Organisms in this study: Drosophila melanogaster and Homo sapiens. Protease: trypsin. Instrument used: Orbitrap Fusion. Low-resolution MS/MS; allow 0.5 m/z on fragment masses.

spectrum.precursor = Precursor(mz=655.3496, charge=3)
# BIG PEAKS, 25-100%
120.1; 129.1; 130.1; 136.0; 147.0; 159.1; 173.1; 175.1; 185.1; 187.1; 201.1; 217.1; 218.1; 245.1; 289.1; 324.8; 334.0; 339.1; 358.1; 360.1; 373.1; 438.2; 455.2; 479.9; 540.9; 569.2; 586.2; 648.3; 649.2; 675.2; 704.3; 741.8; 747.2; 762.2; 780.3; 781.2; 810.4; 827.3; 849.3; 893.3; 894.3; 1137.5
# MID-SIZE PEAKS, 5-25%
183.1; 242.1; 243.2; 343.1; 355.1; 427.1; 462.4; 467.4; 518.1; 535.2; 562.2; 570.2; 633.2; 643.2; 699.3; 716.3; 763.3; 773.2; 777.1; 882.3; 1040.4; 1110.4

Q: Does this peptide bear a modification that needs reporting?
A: No modifications to list.

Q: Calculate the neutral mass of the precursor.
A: First m/z − 1.00728, then × 3: 1963.027 Da.

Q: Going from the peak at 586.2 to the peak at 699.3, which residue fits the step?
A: The gap is 113.1, which matches leucine or isoleucine (L/I), residue mass 113.1.

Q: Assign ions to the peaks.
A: immonium F = 120.1 | y1-18 = 129.1 | y1 = 147.0 | b2 = 185.1 | y2 = 218.1 | b3 = 242.1 | y3 = 289.1 | b4-17 = 339.1 | y4-17 = 343.1 | y4 = 360.1 | a5 = 427.1 | b5 = 455.2 | y6 = 562.2 | y11^2+ = 569.2 | b6 = 586.2 | y12^2+ = 633.2 | b7 = 699.3 | y8-18 = 762.2 | y8 = 780.3 | y8 13C = 781.2 | b8 = 827.3 | y9 = 893.3 | y9 13C = 894.3 | y10 = 1040.4 | y11 = 1137.5

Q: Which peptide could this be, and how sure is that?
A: LAGNVMLQPFLMSTTAAAK (high)

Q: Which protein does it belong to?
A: Sin3A-associated protein 130, isoform C (Sap130, Q8IQI0, Drosophila melanogaster), residues 523 to 541; number of other genes with the same peptide: 2.

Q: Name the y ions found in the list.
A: y1, y2, y3, y4, y6, y8, y9, y10, y11 and y12.